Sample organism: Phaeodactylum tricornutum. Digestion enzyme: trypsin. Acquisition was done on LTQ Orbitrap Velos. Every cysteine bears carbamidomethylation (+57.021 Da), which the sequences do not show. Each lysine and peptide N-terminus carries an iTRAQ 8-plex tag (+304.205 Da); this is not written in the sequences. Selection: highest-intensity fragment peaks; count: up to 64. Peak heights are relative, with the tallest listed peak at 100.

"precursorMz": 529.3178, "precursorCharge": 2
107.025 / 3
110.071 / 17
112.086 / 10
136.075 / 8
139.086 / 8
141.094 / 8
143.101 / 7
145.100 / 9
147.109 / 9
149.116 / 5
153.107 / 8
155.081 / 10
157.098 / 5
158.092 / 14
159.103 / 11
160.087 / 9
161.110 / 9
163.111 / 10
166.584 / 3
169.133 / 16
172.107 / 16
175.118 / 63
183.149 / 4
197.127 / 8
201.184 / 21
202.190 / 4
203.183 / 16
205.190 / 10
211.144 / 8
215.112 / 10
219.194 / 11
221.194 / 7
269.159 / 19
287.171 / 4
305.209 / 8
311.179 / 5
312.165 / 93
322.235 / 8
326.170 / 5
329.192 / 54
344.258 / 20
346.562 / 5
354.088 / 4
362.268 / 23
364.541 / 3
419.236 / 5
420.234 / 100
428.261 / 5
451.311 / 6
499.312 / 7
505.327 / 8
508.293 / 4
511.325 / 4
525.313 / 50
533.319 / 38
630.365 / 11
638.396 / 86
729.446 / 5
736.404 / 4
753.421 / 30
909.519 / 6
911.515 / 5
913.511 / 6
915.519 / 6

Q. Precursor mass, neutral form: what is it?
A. M = (m/z − 1.00728) × 2 = 1056.621 Da.

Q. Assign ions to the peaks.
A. immonium R-17 = 112.086 | internal-PG = 155.081 | y(1)-17 = 158.092 | internal-PV-28 = 169.133 | y(1) = 175.118 | internal-LP-28 = 183.149 | internal-PV = 197.127 | internal-LP = 211.144 | y(2)-17 = 215.112 | tag ion = 305.209 | y(3)-18 = 311.179 | y(3)-17 = 312.165 | y(3) = 329.192 | b(1) = 420.234 | y(4) = 428.261 | a(2) = 505.327 | y(5)-17 = 508.293 | y(5) = 525.313 | b(2) = 533.319 | b(3) = 630.365 | y(6) = 638.396 | b(4) = 729.446

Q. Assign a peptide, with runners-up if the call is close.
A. DLPVPGR
Estimated probability: 0.98

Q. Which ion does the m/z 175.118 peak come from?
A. It is y(1) at m/z 175.118: the last residue (R), charge 1+.

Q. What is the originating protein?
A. Synthase of glutamate synthase (GltD, B7FZB0), residues 316 to 322.

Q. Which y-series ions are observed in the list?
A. y1, y3, y4, y5 and y6.

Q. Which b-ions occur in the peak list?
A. b1, b2, b3 and b4.